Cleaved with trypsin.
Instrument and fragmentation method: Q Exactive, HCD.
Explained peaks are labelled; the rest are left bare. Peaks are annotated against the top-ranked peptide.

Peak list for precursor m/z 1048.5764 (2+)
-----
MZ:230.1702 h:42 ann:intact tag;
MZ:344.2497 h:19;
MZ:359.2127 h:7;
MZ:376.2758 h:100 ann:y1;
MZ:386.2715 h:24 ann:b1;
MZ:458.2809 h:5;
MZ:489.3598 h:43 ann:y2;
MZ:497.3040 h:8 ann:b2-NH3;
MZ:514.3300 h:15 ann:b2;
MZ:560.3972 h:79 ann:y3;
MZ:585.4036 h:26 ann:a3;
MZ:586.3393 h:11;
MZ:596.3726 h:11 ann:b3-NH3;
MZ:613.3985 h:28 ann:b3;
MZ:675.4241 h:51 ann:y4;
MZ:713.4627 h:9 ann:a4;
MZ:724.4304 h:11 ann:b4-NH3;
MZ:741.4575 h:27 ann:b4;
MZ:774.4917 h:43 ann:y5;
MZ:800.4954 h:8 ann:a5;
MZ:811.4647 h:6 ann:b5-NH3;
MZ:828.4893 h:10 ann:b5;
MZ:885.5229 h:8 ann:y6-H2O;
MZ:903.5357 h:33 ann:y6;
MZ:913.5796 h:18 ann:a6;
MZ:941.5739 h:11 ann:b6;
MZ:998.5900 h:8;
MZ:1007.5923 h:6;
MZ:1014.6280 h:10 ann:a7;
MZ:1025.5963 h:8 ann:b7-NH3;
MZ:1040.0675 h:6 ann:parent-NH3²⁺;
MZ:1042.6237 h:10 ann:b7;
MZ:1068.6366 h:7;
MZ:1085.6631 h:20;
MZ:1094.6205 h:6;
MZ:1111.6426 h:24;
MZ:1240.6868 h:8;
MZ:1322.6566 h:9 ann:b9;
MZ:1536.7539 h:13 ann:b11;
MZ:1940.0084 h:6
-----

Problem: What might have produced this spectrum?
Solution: [+229.1629]-RQVQSLTC[+47.9847]EVDALK[+229.1629] (probable)

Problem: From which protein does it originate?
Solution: Vimentin (VIM, P08670), residues 321 to 334.

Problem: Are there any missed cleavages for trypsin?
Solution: It contains 1, located after R1.